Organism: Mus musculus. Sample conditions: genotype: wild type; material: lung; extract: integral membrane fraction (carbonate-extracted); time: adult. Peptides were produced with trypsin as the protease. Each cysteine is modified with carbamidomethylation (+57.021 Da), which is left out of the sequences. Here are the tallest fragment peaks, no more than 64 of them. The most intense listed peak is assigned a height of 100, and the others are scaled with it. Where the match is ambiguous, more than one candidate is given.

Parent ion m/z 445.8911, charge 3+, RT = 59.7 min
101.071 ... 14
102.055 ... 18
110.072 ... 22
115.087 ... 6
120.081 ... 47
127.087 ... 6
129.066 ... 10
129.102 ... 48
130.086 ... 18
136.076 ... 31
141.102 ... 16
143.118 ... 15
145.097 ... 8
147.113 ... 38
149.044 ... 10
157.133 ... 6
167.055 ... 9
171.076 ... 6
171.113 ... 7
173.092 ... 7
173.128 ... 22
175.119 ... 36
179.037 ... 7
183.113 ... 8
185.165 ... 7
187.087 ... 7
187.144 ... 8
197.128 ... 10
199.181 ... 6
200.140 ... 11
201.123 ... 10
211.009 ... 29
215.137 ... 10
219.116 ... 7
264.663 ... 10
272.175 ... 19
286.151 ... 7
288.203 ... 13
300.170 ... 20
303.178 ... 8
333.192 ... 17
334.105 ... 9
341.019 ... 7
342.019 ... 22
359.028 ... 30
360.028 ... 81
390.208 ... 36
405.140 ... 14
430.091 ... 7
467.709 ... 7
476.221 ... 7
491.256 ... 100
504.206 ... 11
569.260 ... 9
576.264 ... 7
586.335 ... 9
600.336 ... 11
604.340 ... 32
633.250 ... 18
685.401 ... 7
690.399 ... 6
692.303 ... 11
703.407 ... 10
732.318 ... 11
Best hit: AGEM[Oxidation]VEVLTSQR
Probability correct: 99%
Modifications: oxidation on M4
Theoretical neutral mass: 1334.6500 Da
Precursor mass error: +1.1 ppm
Explained intensity: 33%
Backbone bonds with an ion: 9 of 11
Protein: SEC14-like 3 (S. cerevisiae) (Sec14l3, Q5SQ27)
Species: Mus musculus
Stretches of unproven order: A1-G2, E3-M4
Fragment assignments: a2 = 101.071; imm. E = 102.055; b2 = 129.066; y1 = 175.119; y2-NH3 = 286.151; y2 = 303.178; GEM[Oxidation] internal = 334.105; y3 = 390.208; b4 = 405.140; y4 = 491.256; b5 = 504.206; y5-H2O = 586.335; y5 = 604.340; b6 = 633.250; y6-H2O = 685.401; y6 = 703.407; b7 = 732.318